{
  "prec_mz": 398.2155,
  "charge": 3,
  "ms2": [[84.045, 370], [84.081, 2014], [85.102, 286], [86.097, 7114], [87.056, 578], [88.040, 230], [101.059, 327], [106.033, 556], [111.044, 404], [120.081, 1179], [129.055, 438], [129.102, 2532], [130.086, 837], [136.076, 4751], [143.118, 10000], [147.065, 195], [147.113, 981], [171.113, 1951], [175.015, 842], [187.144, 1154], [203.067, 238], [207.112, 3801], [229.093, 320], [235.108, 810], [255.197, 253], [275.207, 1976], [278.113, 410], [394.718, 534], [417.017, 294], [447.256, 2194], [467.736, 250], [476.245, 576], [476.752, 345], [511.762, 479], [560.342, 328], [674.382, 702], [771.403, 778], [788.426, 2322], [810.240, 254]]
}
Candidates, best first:
1. GLAYNNIGDKK (confident)
Precursor mass error: -0.1 ppm
Matched intensity: 87%
Bonds covered: 8 of 10
Species: Flavobacterium johnsoniae
Measured neutral mass: 1191.625 Da
Order taken from the database: G1-L2, G8-D9
Peak identities:
| m/z | ion |
|---|---|
| 147.113 | y1+ |
| 275.207 | y2+ |
| 447.256 | y4+ |
| 560.342 | y5+ |
| 674.382 | y6+ |
| 788.426 | y7+ |
| 394.718 | y7++ |
| 476.245 | y8++ |
| 511.762 | y9++ |
| 171.113 | b2+ |
| 129.102 | y1-H2O+ |
| 130.086 | y1-NH3+ |
| 771.403 | y7-NH3+ |
| 467.736 | y8-NH3++ |
| 143.118 | a2+ |
| 207.112 | internal-AY-CO |
| 229.093 | internal-NN |
| 235.108 | internal-AY |
| 278.113 | internal-YN |
| 84.081 | K-NH3 immonium |
| 86.097 | L/I immonium |
| 87.056 | N immonium |
| 88.040 | D immonium |
| 136.076 | Y immonium |

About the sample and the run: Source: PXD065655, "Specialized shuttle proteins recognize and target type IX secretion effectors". The sample comes from Flavobacterium johnsoniae. Sample conditions: strain: CJ1827 (streptomycin-resistant derivative of ATCC 17061); material: cell lysate; medium: Casitone Yeast Extract (CYE); extract: anti-GFP co-immunoprecipitation after DSSO cross-linking. Digested with trypsin. Data acquired on Q Exactive Plus. Fragment m/z values are singly charged equivalents where a charge could be assigned, and as recorded otherwise.